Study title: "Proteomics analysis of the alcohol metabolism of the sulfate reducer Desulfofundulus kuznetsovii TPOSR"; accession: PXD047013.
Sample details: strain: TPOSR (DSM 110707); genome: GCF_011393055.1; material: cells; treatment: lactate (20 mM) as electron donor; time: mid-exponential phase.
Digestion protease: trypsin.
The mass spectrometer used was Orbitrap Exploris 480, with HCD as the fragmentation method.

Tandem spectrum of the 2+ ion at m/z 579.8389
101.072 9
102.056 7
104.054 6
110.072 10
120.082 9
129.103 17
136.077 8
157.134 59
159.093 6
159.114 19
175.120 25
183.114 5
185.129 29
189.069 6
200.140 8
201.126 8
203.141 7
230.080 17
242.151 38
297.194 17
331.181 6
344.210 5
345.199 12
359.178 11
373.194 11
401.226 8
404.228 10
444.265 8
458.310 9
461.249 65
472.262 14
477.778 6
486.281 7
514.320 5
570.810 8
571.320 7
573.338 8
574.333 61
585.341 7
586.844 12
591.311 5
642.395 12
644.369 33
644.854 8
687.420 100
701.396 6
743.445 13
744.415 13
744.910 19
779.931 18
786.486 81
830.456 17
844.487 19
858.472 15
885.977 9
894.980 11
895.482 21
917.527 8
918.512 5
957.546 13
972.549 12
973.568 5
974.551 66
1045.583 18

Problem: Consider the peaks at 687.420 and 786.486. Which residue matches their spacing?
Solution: The two peaks differ by 99.066; this matches valine (V), residue mass 99.068.

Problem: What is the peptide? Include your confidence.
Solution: LAGMVLIGTGAR (0.99)

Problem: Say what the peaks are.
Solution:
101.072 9 ?
102.056 7 ?
104.054 6 Imm-M
110.072 10 ?
120.082 9 ?
129.103 17 ?
136.077 8 ?
157.134 59 a2+
159.093 6 ?
159.114 19 ?
175.120 25 y1+
183.114 5 ?
185.129 29 b2+
189.069 6 internal GM
200.140 8 ?
201.126 8 ?
203.141 7 ?
230.080 17 ?
242.151 38 b3+
297.194 17 ?
331.181 6 ?
344.210 5 y7++
345.199 12 a4+
359.178 11 internal AGMV
373.194 11 b4+
401.226 8 internal GMVL
404.228 10 y4+
444.265 8 a5+
458.310 9 ?
461.249 65 y5+
472.262 14 b5+
477.778 6 ?
486.281 7 ?
514.320 5 ?
570.810 8 ?
571.320 7 precursor-NH3++
573.338 8 ?
574.333 61 y6+
585.341 7 b6+
586.844 12 ?
591.311 5 ?
642.395 12 ?
644.369 33 ?
644.854 8 ?
687.420 100 y7+
701.396 6 ?
743.445 13 ?
744.415 13 ?
744.910 19 ?
779.931 18 ?
786.486 81 y8+
830.456 17 ?
844.487 19 ?
858.472 15 ?
885.977 9 ?
894.980 11 ?
895.482 21 ?
917.527 8 y9+
918.512 5 ?
957.546 13 ?
972.549 12 ?
973.568 5 ?
974.551 66 y10+
1045.583 18 y11+